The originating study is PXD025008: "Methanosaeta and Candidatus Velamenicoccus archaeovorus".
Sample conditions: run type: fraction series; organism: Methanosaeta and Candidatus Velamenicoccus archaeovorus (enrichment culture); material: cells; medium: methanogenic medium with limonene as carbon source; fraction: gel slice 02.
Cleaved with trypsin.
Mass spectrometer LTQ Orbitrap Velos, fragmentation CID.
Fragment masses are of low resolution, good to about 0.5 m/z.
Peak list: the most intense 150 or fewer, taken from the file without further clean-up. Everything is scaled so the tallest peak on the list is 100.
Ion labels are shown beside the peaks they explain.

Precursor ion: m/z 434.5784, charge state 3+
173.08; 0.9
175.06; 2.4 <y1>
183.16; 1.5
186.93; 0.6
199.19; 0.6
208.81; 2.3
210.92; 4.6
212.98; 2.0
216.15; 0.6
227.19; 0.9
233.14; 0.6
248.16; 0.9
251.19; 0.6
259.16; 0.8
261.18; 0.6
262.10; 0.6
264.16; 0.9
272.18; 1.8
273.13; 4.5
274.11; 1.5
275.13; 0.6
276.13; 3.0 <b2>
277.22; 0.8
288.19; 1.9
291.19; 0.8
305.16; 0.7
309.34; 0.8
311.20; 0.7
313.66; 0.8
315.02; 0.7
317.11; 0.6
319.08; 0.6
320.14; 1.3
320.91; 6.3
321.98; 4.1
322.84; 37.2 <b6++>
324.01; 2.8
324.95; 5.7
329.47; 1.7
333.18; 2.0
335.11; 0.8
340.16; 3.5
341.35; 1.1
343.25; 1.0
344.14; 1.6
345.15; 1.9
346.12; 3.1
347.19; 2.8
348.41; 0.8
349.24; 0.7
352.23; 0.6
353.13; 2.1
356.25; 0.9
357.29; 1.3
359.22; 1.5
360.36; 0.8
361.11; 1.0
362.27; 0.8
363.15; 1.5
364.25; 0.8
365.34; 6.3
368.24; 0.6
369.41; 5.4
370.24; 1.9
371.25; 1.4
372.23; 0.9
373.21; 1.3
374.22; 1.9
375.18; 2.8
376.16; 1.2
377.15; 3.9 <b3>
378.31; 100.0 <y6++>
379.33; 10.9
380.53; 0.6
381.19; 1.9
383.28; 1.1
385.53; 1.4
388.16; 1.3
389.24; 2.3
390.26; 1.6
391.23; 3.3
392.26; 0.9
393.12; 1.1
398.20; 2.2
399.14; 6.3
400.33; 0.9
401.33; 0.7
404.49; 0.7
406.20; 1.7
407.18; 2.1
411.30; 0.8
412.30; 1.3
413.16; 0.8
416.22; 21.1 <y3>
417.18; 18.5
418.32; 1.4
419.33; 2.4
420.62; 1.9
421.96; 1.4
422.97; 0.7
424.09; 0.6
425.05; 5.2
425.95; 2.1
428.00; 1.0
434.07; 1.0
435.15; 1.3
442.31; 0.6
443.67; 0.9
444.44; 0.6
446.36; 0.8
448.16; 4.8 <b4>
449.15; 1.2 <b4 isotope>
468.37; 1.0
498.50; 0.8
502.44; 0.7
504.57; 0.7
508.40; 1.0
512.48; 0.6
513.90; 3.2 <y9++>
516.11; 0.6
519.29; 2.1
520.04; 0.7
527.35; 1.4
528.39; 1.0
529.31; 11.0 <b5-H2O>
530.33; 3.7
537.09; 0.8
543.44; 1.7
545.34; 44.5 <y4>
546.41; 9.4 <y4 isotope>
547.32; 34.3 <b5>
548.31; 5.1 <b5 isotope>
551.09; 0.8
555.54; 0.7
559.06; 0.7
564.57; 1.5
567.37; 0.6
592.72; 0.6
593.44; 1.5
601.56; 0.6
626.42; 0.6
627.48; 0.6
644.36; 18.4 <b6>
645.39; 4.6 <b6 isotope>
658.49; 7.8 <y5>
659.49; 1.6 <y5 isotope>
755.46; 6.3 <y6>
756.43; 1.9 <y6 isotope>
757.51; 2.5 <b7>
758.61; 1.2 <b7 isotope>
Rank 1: FQTAVPIEQLR (0.99)
Precursor error: -0.4 ppm | Explained intensity: 59% | Cleavages seen: 8 of 10 | Neutral mass: 1300.713 Da | Order not fixed by the main ion series: F1-Q2, Q9-L10